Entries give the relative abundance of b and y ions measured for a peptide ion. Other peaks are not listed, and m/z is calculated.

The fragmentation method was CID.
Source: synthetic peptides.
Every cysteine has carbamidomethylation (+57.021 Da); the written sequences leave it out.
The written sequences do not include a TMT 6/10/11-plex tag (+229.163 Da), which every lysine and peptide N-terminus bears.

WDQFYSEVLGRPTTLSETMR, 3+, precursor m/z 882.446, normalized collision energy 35
407.21	10	y_3+
416.25	9	b_1+
518.26	3	y_9++
531.28	46	b_2+
536.25	2	y_4+
623.28	5	y_5+
624.82	6	y_11++
659.34	12	b_3+
681.36	2	y_12++
730.90	58	y_13++
736.37	6	y_6+
795.42	5	y_14++
806.40	69	b_4+
837.41	26	y_7+
838.94	11	y_15++
854.44	12	b_12++
904.96	3	b_13++
920.47	12	y_16++
938.46	3	y_8+
955.49	8	b_14++
969.47	15	b_5+
994.00	8	y_17++
1012.03	14	b_15++
1035.51	76	y_9+
1055.54	15	b_16++
1056.50	10	b_6+
1058.03	100	y_18++
1115.54	37	y_19++
1120.07	53	b_17++
1170.59	25	b_18++
1185.54	36	b_7+
1191.61	1	y_10+
1236.11	22	b_19++
1248.64	2	y_11+
1284.61	13	b_8+
1397.69	5	b_9+
1454.72	3	b_10+
1610.82	2	b_11+

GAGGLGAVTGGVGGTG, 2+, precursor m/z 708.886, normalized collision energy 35
291.13	5	y_4+
358.23	3	b_2+
390.20	3	y_5+
415.25	3	b_3+
447.22	5	y_6+
472.27	5	b_4+
504.24	27	y_7+
585.36	32	b_5+
605.29	62	y_8+
642.38	16	b_6+
713.41	14	b_7+
775.39	3	y_10+
812.48	100	b_8+
832.42	11	y_11+
913.53	46	b_9+
945.50	3	y_12+
970.55	16	b_10+
1027.57	19	b_11+
1059.54	3	y_14+
1126.64	76	b_12+
1183.66	16	b_13+
1240.68	5	b_14+

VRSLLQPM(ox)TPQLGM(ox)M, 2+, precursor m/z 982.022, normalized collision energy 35
485.34	3	b_2+
572.37	47	b_3+
636.37	3	b_9++
685.46	7	b_4+
692.31	20	y_6+
748.93	13	b_11++
793.36	7	y_7+
798.54	20	b_5+
805.47	20	b_12++
817.91	7	y_14++
833.98	17	b_13++
907.50	17	b_14++
926.60	100	b_6+
940.39	23	y_8+
1037.45	30	y_9+
1170.69	7	b_8+
1271.73	17	b_9+

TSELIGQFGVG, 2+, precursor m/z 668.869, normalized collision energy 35
379.20	30	y_4+
547.29	10	b_3+
564.28	60	y_6+
773.46	100	b_5+
958.54	80	b_7+
1105.61	30	b_8+
1162.63	30	b_9+

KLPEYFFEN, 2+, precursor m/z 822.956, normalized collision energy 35
409.17	1	y_3+
463.81	11	b_4++
545.34	12	b_5++
556.24	1	y_4+
587.43	12	b_1+
618.87	24	b_6++
692.41	45	b_7++
700.51	13	b_2+
719.30	2	y_5+
756.93	100	b_8++
797.56	2	b_3+
926.61	7	b_4+
945.40	5	y_7+
1058.48	4	y_8+
1089.67	5	b_5+
1236.74	6	b_6+
1383.81	3	b_7+

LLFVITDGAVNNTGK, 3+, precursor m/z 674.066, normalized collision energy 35
343.25	15	b_1+
376.28	59	y_1+
381.72	9	y_5++
431.25	11	y_6++
433.30	100	y_2+
456.34	22	b_2+
466.77	7	y_7++
495.28	7	y_8++
534.34	54	y_3+
552.80	4	y_9++
603.41	87	b_3+
648.39	52	y_4+
659.86	70	y_11++
702.48	20	b_4+
709.40	7	y_12++
762.43	87	y_5+
782.93	7	y_13++
815.56	39	b_5+
839.47	4	y_14++
861.50	17	y_6+
916.61	15	b_6+
932.54	7	y_7+
989.56	4	y_8+
1031.63	11	b_7+
1088.66	9	b_8+
1159.69	28	b_9+
1258.76	17	b_10+
1372.80	2	b_11+

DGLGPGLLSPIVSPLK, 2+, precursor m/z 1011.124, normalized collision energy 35
345.20	18	b_1+
376.28	38	y_1+
402.22	16	b_2+
489.36	5	y_2+
515.30	34	b_3+
572.32	39	b_4+
586.41	96	y_3+
669.38	3	b_5+
673.44	43	y_4+
725.47	3	y_12++
726.40	26	b_6+
753.98	4	y_13++
772.51	42	y_5+
810.52	2	y_14++
839.03	4	y_15++
839.48	68	b_7+
885.60	7	y_6+
952.57	77	b_8+
982.65	100	y_7+
1039.60	57	b_9+
1069.68	69	y_8+
1136.65	3	b_10+
1182.77	38	y_9+
1249.74	27	b_11+
1295.85	8	y_10+
1348.80	26	b_12+
1352.87	5	y_11+
1435.84	39	b_13+
1449.92	28	y_12+
1506.95	27	y_13+
1620.03	2	y_14+
1645.97	11	b_15+
1677.05	15	y_15+

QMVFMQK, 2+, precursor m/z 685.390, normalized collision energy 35
358.23	48	b_1+
376.28	28	y_1+
489.27	63	b_2+
504.33	26	y_2+
506.78	1	y_6++
588.34	74	b_3+
635.37	44	y_3+
735.41	39	b_4+
782.44	100	y_4+
866.45	26	b_5+
881.51	49	y_5+
994.51	24	b_6+
1012.55	76	y_6+